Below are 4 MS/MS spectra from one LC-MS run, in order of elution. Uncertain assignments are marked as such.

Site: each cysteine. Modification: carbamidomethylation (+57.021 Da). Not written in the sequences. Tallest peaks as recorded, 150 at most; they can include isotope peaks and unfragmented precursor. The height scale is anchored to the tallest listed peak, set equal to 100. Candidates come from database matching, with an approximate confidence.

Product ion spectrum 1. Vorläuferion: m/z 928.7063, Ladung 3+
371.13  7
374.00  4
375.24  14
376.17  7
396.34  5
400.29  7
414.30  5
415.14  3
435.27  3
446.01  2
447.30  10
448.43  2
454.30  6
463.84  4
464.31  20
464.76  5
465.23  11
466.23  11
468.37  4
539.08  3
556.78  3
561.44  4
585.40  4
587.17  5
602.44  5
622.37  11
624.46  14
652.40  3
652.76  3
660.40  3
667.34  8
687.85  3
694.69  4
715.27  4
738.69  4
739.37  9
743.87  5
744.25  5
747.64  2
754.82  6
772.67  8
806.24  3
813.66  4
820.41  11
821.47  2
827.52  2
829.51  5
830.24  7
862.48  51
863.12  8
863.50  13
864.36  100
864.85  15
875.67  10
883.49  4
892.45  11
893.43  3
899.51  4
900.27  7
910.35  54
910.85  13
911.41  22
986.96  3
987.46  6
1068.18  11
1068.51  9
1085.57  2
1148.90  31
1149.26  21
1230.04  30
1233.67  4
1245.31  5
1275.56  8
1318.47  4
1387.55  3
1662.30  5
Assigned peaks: none made
Proposed sequence: no reliable match

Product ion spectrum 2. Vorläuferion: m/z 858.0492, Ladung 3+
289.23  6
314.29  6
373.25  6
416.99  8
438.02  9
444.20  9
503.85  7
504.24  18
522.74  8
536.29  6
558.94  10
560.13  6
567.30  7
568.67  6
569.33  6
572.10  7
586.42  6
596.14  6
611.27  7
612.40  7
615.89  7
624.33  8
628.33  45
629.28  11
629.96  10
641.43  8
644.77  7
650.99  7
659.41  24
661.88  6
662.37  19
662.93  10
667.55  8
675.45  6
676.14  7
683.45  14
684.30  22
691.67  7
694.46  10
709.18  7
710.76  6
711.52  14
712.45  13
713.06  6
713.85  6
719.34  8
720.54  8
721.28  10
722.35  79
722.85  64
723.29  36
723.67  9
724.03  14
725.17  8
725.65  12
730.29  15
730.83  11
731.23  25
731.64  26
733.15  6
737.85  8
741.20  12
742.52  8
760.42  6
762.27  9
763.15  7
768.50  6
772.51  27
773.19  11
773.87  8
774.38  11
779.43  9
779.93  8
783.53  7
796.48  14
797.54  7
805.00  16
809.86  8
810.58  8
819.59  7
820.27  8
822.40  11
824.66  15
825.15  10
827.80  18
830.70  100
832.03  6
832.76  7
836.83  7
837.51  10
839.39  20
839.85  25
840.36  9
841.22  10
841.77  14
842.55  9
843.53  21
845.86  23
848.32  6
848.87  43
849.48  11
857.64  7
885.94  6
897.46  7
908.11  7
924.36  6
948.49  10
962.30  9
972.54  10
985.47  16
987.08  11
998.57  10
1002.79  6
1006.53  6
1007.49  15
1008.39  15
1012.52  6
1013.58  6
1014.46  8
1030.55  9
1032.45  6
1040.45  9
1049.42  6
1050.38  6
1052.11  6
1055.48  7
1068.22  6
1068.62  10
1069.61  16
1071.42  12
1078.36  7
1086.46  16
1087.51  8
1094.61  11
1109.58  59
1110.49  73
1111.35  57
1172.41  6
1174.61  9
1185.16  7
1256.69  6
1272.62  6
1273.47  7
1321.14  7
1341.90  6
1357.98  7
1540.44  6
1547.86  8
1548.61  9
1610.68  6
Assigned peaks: none made
Proposed sequence: unidentified

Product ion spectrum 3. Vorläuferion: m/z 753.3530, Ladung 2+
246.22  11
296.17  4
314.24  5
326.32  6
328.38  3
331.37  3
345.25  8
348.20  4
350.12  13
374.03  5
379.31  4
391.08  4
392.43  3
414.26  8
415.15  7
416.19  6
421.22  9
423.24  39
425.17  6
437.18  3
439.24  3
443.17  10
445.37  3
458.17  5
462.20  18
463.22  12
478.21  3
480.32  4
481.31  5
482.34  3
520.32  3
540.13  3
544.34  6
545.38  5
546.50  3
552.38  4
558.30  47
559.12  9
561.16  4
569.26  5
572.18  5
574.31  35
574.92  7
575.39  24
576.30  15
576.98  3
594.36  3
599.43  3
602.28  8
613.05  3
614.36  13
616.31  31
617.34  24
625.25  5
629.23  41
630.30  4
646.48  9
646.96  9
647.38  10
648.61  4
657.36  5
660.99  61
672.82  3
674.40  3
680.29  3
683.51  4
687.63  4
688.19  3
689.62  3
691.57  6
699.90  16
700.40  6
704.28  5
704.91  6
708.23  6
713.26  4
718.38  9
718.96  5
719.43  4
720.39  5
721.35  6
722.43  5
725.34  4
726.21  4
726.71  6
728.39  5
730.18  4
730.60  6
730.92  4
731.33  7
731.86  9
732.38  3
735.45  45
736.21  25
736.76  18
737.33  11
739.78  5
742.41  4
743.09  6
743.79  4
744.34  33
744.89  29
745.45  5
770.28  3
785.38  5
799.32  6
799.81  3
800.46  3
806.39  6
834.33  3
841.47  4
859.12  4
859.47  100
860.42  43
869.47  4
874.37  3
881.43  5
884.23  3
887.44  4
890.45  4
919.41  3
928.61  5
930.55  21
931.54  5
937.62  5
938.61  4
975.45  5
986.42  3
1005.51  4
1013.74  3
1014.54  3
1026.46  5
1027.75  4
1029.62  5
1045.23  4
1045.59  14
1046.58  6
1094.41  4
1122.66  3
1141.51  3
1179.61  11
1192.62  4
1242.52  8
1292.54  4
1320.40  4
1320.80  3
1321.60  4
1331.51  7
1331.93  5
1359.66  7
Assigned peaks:
y2: 246.22
b3-H2O: 296.17
b3: 314.24
y3: 345.25
b4-H2O: 443.17
b5-H2O: 558.30
b5-H2O+i: 559.12
b5: 576.30
y6: 602.28
b6-H2O: 629.23
b6-H2O+i: 630.30
b6: 647.38
y8-H2O: 841.47
y8: 859.47
y8+i: 860.42
y9: 930.55
y9+i: 931.54
y10: 1045.59
y10+i: 1046.58
y11: 1192.62
b12-H2O: 1242.52
y13-NH3: 1359.66
Proposed sequence: EPSFDAPCGSLVAR
Estimated confidence: secure

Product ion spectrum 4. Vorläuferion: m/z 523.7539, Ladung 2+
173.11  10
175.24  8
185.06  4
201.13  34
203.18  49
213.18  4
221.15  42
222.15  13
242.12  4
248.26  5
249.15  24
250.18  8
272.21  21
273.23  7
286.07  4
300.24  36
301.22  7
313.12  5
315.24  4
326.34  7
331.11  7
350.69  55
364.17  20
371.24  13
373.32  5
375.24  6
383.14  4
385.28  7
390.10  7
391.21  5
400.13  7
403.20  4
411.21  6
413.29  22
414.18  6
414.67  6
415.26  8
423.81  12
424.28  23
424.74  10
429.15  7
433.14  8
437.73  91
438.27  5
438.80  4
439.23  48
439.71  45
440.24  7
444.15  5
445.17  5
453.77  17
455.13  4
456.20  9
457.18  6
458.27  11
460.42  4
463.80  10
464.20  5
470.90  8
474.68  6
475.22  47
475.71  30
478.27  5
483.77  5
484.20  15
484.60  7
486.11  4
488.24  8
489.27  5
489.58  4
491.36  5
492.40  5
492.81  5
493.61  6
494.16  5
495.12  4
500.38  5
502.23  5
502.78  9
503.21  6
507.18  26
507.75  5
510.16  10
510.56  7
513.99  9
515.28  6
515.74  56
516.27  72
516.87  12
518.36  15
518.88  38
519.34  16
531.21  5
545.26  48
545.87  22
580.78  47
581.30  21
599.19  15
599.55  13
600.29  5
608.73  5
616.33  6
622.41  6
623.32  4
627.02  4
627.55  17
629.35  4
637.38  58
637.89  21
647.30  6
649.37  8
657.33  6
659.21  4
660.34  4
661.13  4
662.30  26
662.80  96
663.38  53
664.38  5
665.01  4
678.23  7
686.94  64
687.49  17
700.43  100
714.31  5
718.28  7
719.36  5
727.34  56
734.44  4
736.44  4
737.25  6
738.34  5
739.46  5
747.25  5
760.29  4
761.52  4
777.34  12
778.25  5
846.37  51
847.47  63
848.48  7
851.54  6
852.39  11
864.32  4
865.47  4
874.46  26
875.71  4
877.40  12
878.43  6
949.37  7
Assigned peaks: none made
Proposed sequence: not identified

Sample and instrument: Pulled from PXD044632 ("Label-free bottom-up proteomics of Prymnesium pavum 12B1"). Sample from Prymnesium parvum. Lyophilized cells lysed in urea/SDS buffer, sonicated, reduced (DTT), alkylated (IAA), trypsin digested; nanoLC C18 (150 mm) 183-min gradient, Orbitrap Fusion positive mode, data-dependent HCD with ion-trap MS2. Conditions of this sample: strain: 12B1; material: lyophilized cell pellet; extract: tryptic peptides (urea/SDS lysate). The sample was digested using trypsin. The fragmentation method was CID, and the measurements were made on Orbitrap Fusion. Fragment masses are of low resolution, good to about 0.5 m/z.